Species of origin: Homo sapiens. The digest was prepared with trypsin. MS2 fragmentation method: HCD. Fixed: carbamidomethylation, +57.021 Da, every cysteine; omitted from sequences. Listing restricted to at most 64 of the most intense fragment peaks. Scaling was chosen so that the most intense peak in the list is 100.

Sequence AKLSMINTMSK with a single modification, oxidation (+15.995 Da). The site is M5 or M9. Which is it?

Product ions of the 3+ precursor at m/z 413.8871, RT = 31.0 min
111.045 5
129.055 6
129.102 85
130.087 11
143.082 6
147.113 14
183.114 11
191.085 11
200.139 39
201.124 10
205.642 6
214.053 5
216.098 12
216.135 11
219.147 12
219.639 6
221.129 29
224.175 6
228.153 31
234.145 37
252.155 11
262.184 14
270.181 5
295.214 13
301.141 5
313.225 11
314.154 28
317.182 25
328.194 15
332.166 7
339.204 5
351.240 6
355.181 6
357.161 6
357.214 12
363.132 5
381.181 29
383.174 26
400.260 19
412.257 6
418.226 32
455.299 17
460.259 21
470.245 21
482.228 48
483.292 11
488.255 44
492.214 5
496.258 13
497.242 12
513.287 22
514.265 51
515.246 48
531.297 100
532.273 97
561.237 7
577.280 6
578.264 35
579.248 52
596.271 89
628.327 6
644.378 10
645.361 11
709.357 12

The modification is assigned to M9: AKLSMINTM(ox)SK. ion(s): y4 at 482.228, b5 at 531.297 and y5 at 596.271 | fits: M9 | does not fit: M5.

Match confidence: near certain
Annotated peaks: y1 (147.11); y2 (234.15); y3 (381.18); y4 (482.23); y5 (596.27); y6 (709.36); y6 2+ (355.18); b2 (200.14); b3 (313.23); b4 (400.26); b5 (531.30); b6 (644.38); y1-H2O (129.10); y1-NH3 (130.09); y2-H2O (216.14); y3-CH4SO (317.18); y5-CH4SO (532.27); y5-H2O (578.26); y5-NH3 (579.25); y6-CH4SO (645.36); b2-NH3 (183.11); b3-H2O (295.21); b5-H2O (513.29); b5-NH3 (514.27); int. LS (201.12); int. NT (216.10); int. LSM-H2O (314.15); int. LSM (332.17); int. NTM(ox) (363.13); int. KLSM (460.26)